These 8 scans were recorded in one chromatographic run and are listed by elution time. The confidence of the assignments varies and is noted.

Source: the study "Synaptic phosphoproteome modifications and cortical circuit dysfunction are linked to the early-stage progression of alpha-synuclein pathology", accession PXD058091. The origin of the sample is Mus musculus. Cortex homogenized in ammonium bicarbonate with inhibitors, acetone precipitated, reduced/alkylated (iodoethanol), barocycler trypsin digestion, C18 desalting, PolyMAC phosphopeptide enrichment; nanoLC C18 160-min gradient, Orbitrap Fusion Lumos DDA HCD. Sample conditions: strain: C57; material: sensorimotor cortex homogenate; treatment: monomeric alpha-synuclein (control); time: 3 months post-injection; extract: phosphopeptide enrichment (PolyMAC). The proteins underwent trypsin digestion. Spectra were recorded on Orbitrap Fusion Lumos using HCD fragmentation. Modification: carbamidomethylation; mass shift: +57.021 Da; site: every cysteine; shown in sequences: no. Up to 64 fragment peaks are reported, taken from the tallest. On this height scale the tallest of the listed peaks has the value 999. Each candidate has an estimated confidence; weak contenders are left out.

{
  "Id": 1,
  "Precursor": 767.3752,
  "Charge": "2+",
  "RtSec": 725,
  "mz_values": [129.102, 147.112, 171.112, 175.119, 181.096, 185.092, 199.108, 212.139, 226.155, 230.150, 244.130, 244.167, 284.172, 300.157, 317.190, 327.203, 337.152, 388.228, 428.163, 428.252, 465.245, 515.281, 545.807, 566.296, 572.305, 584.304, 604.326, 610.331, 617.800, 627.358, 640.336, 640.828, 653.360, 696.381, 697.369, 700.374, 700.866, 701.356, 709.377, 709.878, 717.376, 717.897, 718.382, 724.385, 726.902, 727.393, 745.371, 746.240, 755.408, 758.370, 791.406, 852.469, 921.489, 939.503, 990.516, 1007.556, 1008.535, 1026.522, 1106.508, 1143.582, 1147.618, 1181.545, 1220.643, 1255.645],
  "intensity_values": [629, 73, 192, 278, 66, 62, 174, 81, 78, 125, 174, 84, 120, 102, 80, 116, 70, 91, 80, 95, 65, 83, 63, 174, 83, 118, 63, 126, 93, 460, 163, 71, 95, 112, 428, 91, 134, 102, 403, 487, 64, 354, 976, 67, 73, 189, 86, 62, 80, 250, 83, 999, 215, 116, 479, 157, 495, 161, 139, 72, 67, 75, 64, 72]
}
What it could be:
1. TPTKSS[Phospho]PQPAAAAAR - 95%
Explained intensity: 47%
Species: Mus musculus
What each peak is: y1 = 175.119, y3 = 317.190, y4 = 388.228, y7 = 627.358, y8 = 755.408, y9 = 852.469, y11 = 1106.508, y12(2+) = 617.800, b2 = 199.108, b3 = 300.157, b4 = 428.252, b5 = 515.281, y7-NH3 = 610.331, y10-H3PO4 = 921.489, y11-H3PO4 = 1008.535, b2-H2O = 181.096, b6-H3PO4 = 584.304, a2 = 171.112, prec-H3PO4(2+) = 718.382, prec-H2O(2+) = 758.370, internal TK-H2O = 212.139, internal TK = 230.150, internal PTK = 327.203, internal PQPAA = 465.245

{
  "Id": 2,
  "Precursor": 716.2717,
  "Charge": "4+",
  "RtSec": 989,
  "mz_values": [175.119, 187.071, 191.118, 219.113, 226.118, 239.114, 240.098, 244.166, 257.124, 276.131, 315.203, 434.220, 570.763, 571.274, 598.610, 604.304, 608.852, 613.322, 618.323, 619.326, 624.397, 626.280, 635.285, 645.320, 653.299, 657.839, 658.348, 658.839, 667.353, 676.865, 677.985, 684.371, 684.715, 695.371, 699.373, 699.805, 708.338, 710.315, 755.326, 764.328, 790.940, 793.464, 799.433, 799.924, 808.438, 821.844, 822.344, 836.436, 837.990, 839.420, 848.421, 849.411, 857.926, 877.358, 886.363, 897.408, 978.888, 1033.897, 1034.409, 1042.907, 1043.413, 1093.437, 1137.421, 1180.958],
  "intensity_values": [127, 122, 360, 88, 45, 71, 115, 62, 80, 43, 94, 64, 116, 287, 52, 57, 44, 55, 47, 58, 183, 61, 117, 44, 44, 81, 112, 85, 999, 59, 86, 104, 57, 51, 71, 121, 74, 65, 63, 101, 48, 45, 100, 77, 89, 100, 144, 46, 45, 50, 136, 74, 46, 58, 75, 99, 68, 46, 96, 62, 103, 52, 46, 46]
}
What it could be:
1. AFGESSTES[Phospho]DEDEEEGCSHKHCVR - 80%
2. AFGESST[Phospho]ESDEDEEEGCSHKHCVR - 10%
Too few site-determining ions to place the modification firmly.
Species: Mus musculus
What each peak is for the leading candidate: y1 = 175.119, y3 = 434.220, y4 = 571.274, y5 = 699.373, y6 = 836.436, y9(2+) = 570.763, y10(2+) = 635.285, y11(2+) = 699.805, y12(2+) = 764.328, y13(2+) = 821.844, y14(2+) = 886.363, b2 = 219.113, y10-H2O(2+) = 626.280, y12-H2O(2+) = 755.326, y14-H2O(2+) = 877.358, y17-H3PO4(2+) = 1042.907, y18-H3PO4(2+) = 1093.437, a2 = 191.118, y13(2+)+i = 822.344, y17-H3PO4(2+)+i = 1043.413

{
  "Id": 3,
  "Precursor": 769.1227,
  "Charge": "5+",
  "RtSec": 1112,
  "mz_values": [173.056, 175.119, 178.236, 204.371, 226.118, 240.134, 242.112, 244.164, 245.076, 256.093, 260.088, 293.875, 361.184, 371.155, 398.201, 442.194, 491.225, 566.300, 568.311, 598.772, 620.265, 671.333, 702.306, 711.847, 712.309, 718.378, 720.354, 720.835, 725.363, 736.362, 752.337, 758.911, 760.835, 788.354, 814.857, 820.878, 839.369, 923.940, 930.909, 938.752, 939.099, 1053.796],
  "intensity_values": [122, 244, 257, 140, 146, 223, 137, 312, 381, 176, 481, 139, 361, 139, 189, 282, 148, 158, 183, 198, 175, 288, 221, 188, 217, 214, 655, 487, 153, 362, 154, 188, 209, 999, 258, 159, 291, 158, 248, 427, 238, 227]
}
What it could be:
1. SGDET[Phospho]PGSEAPGDKAVEEQGDDQDSEKSKPAGSDGER - 25%
2. SGDETPGS[Phospho]EAPGDKAVEEQGDDQDSEKSKPAGSDGER - 15%
3. SGDETPGSEAPGDKAVEEQGDDQDS[Phospho]EKSKPAGSDGER - 10%
4. SGDETPGSEAPGDKAVEEQGDDQDSEKS[Phospho]KPAGSDGER - 10%
Too few site-determining ions to place the modification firmly.
What each peak is for the leading candidate: y1 = 175.119, y3 = 361.184, y6 = 620.265, y8 = 788.354, y20(3+) = 712.309, b3 = 260.088, internal APG = 226.118, internal PGS = 242.112, internal PGSE = 371.155, internal PGDK = 398.201, internal PGSEA = 442.194, internal PGDKAV = 568.311

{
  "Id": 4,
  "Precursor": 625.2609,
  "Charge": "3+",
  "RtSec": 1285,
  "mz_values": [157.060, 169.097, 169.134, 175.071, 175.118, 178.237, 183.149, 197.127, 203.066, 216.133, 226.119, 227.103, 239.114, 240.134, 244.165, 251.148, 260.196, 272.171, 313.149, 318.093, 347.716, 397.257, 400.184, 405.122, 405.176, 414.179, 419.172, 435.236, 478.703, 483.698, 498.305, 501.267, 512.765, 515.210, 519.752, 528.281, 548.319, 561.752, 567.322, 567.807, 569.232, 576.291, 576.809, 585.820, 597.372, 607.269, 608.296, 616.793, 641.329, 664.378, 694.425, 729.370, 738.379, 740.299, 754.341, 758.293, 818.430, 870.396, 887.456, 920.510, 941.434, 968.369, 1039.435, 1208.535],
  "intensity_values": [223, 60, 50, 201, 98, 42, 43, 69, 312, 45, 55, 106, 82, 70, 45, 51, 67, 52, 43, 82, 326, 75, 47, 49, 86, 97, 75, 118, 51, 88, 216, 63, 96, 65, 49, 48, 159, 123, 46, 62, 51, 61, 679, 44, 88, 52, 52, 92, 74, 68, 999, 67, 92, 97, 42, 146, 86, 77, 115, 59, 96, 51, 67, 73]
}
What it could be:
1. SDDSKS[Phospho]SS[Phospho]PEPVTHLK - 30%
2. SDDSKSS[Phospho]S[Phospho]PEPVTHLK - 30%
3. SDDS[Phospho]KSSS[Phospho]PEPVTHLK - 15%
4. SDDSKS[Phospho]S[Phospho]SPEPVTHLK - 10%
Too few site-determining ions to place the modification firmly.
Species: Mus musculus
What each peak is for the leading candidate: y2 = 260.196, y3 = 397.257, y4 = 498.305, y5 = 597.372, y6 = 694.425, y6(2+) = 347.716, y8 = 920.510, b2 = 203.066, b3 = 318.093, b4 = 405.122, b5-H2O = 515.210, a2 = 175.071, internal PVTH = 435.236, internal PVTHL = 548.319

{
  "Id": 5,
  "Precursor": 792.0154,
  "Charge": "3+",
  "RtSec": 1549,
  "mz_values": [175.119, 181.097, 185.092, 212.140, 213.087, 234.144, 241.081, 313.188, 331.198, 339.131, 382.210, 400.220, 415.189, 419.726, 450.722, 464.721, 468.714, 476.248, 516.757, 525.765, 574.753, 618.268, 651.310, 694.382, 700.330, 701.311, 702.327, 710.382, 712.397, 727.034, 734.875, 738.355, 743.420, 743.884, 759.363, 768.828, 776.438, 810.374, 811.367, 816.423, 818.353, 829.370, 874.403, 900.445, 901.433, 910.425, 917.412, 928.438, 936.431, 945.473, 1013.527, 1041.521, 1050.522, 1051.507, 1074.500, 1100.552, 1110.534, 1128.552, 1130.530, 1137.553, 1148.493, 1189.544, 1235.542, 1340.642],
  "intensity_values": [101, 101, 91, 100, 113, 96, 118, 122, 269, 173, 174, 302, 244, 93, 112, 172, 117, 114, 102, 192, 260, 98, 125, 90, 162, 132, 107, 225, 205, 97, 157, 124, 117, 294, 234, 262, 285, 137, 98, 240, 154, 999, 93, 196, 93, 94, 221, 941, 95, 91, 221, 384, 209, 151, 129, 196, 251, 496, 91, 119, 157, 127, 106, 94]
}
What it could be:
1. SPERTEEVLSPDGS[Phospho]PSKS[Phospho]PSK - 95%
Explained intensity: 55%
Species: Mus musculus
What each peak is: y2 = 234.144, y3 = 331.198, y7 = 810.374, b2 = 185.092, b6 = 700.330, b7 = 829.370, b7(2+) = 415.189, b8 = 928.438, b8(2+) = 464.721, b9 = 1041.521, b10 = 1128.552, b12 = 1340.642, y3-H2O = 313.188, y4-H3PO4 = 400.220, y7-H3PO4 = 712.397, y9-H3PO4(2+) = 468.714, y11-H3PO4 = 1148.493, y11-H3PO4(2+) = 574.753, y12-H3PO4 = 1235.542, y12-H3PO4(2+) = 618.268, b7-H2O = 811.367, b8-H2O = 910.425, b10-H2O = 1110.534, a8 = 900.445, a9 = 1013.527, a10 = 1100.552, internal PD = 213.087

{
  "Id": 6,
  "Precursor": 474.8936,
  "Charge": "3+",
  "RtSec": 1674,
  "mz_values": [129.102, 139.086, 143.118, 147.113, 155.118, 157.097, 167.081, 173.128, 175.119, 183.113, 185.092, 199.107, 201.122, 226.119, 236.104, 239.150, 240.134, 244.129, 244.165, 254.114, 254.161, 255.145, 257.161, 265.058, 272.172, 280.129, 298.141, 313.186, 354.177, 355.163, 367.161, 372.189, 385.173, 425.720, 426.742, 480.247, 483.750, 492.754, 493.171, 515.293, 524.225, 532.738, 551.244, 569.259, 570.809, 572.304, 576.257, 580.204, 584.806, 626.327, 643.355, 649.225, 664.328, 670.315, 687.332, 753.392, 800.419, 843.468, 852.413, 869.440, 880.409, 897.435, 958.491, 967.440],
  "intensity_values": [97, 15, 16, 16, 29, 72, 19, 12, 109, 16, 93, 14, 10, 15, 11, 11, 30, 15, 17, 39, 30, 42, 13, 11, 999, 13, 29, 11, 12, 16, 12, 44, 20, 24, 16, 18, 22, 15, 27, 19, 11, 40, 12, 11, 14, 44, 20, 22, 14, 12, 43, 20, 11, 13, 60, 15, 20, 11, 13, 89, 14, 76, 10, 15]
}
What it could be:
1. SPS[Phospho]IDSIQKDPR - 55%
2. S[Phospho]PSIDSIQKDPR - 45%
Too few site-determining ions to place the modification firmly.
What each peak is for the leading candidate: y1 = 175.119, y2 = 272.172, y4 = 515.293, y5 = 643.355, y7 = 843.468, y8 = 958.491, b2 = 185.092, b5 = 580.204, b10(2+) = 576.257, y2-H2O = 254.161, y2-NH3 = 255.145, y5-NH3 = 626.327, y10-H3PO4(2+) = 570.809, b2-H2O = 167.081, b3-H3PO4 = 254.114, b6-H3PO4 = 569.259, b6-H2O = 649.225, a2 = 157.097, internal SI-CO = 173.128, internal SI-H2O = 183.113, internal SI = 201.122, internal KD = 244.129, internal QK = 257.161, internal PS[Phospho] = 265.058, internal QKD = 372.189, internal PS[Phospho]ID = 493.171

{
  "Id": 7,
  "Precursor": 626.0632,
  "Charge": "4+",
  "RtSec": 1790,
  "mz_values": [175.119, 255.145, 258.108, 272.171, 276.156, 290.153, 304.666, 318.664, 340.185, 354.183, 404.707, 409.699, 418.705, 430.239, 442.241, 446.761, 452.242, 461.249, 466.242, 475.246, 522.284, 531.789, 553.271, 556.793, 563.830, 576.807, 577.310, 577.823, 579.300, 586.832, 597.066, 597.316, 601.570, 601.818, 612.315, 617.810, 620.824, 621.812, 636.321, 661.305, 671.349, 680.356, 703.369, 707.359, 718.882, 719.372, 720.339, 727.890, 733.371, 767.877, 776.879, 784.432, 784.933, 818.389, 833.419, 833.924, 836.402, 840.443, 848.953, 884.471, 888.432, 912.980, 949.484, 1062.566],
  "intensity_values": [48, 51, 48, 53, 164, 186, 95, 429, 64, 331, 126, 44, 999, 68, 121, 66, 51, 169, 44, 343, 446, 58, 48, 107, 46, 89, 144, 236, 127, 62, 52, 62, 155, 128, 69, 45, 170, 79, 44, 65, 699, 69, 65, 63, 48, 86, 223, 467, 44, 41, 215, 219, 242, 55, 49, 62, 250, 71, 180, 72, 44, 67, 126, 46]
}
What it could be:
1. ARVDHGAEIITQS[Phospho]PSRSSVASPR - 98%
Explained intensity: 77%
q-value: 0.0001
Species: Mus musculus
What each peak is: y1 = 175.119, y2 = 272.171, y4 = 430.239, y7 = 703.369, y10(2+) = 522.284, y13(2+) = 720.339, y14(2+) = 776.879, y15(2+) = 833.419, b4 = 442.241, b5 = 579.300, b5(2+) = 290.153, b6 = 636.321, b6(2+) = 318.664, b7 = 707.359, b7(2+) = 354.183, b8 = 836.402, b8(2+) = 418.705, b9 = 949.484, b9(2+) = 475.246, b10 = 1062.566, b10(2+) = 531.789, y2-NH3 = 255.145, y11-H3PO4(2+) = 556.793, y12-H3PO4(2+) = 620.824, y13-H3PO4(2+) = 671.349, y14-H3PO4(2+) = 727.890, y14-H2O(2+) = 767.877, y15-H3PO4(2+) = 784.432, y16-H3PO4(2+) = 848.953, y17-H3PO4(2+) = 884.471, y18-H3PO4(2+) = 912.980, b8-H2O = 818.389, b8-H2O(2+) = 409.699, b9-H2O(2+) = 466.242, prec-H3PO4(4+) = 601.570, internal GAE = 258.108, prec-H3PO4(4+)+i = 601.818, y15-H3PO4(2+)+i = 784.933, y15(2+)+i = 833.924

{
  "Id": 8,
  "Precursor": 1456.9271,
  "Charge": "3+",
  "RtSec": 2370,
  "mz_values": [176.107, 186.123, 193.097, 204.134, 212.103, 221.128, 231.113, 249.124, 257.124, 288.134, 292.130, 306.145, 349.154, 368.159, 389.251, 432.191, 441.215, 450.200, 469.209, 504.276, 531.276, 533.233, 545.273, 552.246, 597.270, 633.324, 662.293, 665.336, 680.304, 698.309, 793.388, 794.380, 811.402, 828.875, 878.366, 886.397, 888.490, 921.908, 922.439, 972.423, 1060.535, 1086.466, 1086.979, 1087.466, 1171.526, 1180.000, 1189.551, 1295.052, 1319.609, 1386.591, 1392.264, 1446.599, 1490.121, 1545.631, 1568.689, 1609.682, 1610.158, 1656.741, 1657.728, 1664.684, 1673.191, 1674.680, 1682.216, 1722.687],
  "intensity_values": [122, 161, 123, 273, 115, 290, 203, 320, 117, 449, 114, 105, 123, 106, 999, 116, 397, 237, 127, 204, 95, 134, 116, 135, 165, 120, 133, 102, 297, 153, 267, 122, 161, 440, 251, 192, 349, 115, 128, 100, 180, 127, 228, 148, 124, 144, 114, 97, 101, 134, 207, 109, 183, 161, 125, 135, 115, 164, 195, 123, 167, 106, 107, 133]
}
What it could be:
1. FTGYQTIQQQS[Phospho]SSETEGEGGNTADASS[Phospho]EEEGDRVEDGKGK - 5%
2. FTGYQTIQQQSSSETEGEGGNTADAS[Phospho]S[Phospho]EEEGDRVEDGKGK - 5%
3. FTGYQTIQQQSSS[Phospho]ETEGEGGNTADASS[Phospho]EEEGDRVEDGKGK - 5%
4. FTGYQTIQQQSS[Phospho]SETEGEGGNTADASS[Phospho]EEEGDRVEDGKGK - 5%
Too few site-determining ions to place the modification firmly.
What each peak is for the leading candidate: y2 = 204.134, y4 = 389.251, y5 = 504.276, y6 = 633.324, y8 = 888.490, y10 = 1060.535, y20(2+) = 1087.466, b2 = 249.124, b3 = 306.145, b4 = 469.209, b5 = 597.270, b6 = 698.309, b7 = 811.402, y2-H2O = 186.123, y16-NH3(2+) = 878.366, b2-H2O = 231.113, b3-H2O = 288.134, b6-H2O = 680.304, b7-H2O = 793.388, b7-NH3 = 794.380, b8-NH3 = 922.439, a2 = 221.128, a4 = 441.215, internal QQ = 257.124, internal YQ = 292.130, internal GYQ = 349.154, internal TGYQ = 450.200